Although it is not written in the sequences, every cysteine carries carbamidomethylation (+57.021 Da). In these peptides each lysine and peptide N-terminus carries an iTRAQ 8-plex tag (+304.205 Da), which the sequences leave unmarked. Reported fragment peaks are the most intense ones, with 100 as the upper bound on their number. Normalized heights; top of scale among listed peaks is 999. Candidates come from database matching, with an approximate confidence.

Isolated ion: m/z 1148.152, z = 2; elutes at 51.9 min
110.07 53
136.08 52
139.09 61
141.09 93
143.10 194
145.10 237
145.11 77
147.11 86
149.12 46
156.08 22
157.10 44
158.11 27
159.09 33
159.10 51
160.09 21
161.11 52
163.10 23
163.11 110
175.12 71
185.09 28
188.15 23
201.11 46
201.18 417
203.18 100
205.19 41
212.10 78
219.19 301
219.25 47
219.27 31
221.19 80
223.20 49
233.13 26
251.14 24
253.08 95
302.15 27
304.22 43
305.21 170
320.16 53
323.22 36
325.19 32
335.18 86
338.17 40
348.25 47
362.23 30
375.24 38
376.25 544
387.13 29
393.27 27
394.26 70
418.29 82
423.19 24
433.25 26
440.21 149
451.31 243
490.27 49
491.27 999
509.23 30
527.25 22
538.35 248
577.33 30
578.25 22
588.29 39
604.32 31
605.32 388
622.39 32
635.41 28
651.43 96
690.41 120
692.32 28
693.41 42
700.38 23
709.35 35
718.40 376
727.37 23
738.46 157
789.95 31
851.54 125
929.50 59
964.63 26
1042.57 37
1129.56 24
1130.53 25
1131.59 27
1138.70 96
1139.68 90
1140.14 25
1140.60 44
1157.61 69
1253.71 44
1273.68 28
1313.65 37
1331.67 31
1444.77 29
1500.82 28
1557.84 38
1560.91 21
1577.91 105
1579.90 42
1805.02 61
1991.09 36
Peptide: AN[Deamidated]NLPNLDSSILSLSK, probability 0.99
Matched intensity: 51% | Cleavages seen: 13 of 15 | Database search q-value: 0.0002 | Protein: phospholipase D (C7M84_008512, A0A3R7PIK3) | Protein positions: 194-209 | Taxon: Penaeus vannamei | Order not shown by the fragments: P5-N6
Ions assigned: internal-PN (212.10); cleaved tag (305.21); internal-NLP (325.19); a1+ (348.25); b1+ (376.25); internal-N[Deamidated]NLP (440.21); y1+ (451.31); b2+ (491.27); internal-PNLDS (527.25); y2+ (538.35); a3+ (577.33); b3-NH3+ (588.29); b3+ (605.32); y3+ (651.43); b4-H2O+ (700.38); b4+ (718.40); y4+ (738.46); y5+ (851.54); b6+ (929.50); y6+ (964.63); b7+ (1042.57); y8+ (1138.70); b8+ (1157.61); y9+ (1253.71); b10-H2O+ (1313.65); b10+ (1331.67); b12+ (1557.84); y12+ (1577.91); y14+ (1805.02)

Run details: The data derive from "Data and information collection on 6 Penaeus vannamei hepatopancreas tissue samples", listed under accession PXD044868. Taxon: Penaeus vannamei. Sample conditions: material: hepatopancreas; treatment: white spot syndrome virus infection; time: 12 h post infection. Proteolysis was carried out with trypsin. For these measurements the instrument was Q Exactive HF.